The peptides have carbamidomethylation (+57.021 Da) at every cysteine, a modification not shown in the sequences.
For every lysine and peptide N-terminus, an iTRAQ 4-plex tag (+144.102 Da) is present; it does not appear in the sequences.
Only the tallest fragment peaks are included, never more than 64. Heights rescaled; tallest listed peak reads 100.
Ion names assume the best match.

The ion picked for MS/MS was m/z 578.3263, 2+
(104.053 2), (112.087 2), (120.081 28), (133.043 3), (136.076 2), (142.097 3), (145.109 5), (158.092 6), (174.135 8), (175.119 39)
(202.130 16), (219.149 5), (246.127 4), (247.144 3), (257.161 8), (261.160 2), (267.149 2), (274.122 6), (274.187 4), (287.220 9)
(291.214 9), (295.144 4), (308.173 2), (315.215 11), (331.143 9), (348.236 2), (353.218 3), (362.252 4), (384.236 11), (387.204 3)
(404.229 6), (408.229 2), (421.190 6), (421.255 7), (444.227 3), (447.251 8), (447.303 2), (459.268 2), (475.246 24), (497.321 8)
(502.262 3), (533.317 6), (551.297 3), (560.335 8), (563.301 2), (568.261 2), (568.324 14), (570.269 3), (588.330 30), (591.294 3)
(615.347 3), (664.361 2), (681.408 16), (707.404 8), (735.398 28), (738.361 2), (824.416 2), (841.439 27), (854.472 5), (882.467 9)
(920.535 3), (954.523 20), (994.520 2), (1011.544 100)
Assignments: 175.119 -> y1 | 274.187 -> y2 | 421.255 -> y3 | 568.324 -> y4 | 681.408 -> y5 | 841.439 -> y6 | 954.523 -> y7 | 202.130 -> b1 | 315.215 -> b2 | 475.246 -> b3 | 588.330 -> b4 | 735.398 -> b5 | 882.467 -> b6 | 158.092 -> y1-NH3 | 257.161 -> y2-NH3 | 404.229 -> y3-NH3 | 551.297 -> y4-NH3 | 824.416 -> y6-NH3 | 174.135 -> a1 | 287.220 -> a2 | 447.251 -> a3 | 560.335 -> a4 | 707.404 -> a5 | 854.472 -> a6 | 219.149 -> int FV-CO | 246.127 -> int LC-CO | 247.144 -> int FV | 261.160 -> int LF | 267.149 -> int FF-CO | 274.122 -> int LC | 295.144 -> int FF | 387.204 -> int LCL | 408.229 -> int LFF | 421.190 -> int CLF | 568.261 -> int CLFF | 112.087 -> imm R-NH3 | 120.081 -> imm F | 133.043 -> imm C(cam) | 145.109 -> whole tag
Putative peptide: GLCLFFVR, probability 99%
PTMs: only the fixed ones
Chemical formula: C52[13C]3H86N13[15N]O11S
Mass error: -1.0 ppm
Intensity explained: 67%
Cleavages seen: 7 of 7
Protein's organism: Mus musculus
Observed mass: 1154.638 Da
Stretches of unproven order: none

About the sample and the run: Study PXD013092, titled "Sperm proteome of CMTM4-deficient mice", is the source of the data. Species of origin: Mus musculus. Conditions of this sample: material: sperm; itraq mix: Cmtm4 knockout and wild type. Digestion protease: trypsin. Which instrument? Q Exactive.